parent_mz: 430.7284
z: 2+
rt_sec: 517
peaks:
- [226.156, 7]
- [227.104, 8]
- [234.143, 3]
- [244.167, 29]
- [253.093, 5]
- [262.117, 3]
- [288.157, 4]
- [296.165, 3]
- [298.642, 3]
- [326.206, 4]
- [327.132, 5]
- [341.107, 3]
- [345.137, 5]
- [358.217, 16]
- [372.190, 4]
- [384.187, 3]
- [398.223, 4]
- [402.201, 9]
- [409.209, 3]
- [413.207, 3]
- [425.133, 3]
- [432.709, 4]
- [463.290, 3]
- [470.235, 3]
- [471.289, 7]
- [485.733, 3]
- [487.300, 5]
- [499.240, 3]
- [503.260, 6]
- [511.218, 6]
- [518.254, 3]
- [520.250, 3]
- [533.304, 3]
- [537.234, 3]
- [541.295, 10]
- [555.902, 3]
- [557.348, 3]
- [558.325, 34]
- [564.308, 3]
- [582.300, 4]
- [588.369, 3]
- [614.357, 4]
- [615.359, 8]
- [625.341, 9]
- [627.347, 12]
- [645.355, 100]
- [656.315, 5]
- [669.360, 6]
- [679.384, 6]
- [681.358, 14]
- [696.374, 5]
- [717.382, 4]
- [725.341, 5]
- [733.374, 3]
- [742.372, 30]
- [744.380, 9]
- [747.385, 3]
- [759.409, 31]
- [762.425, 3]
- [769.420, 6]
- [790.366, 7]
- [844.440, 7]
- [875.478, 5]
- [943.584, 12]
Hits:
- TNSSLNPK, probability 99%
Formula: C35H61N11O14 | Error: +2.7 ppm | Bonds covered: 5 of 7 | Neutral mass: 859.442 Da | Order taken from the database: L5-N6, P7-K8
Fragment assignments: y2-H2O 226.156, y2 244.167, SSL internal 288.157, NSSL internal 402.201, y4 471.289, y5-NH3 541.295, y5 558.325, y6-H2O 627.347, y6 645.355, y7-NH3 742.372, y7 759.409

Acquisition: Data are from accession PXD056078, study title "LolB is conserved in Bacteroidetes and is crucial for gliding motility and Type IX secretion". Sample from Flavobacterium johnsoniae. Proteins were digested with trypsin. These spectra were measured on timsTOF Pro.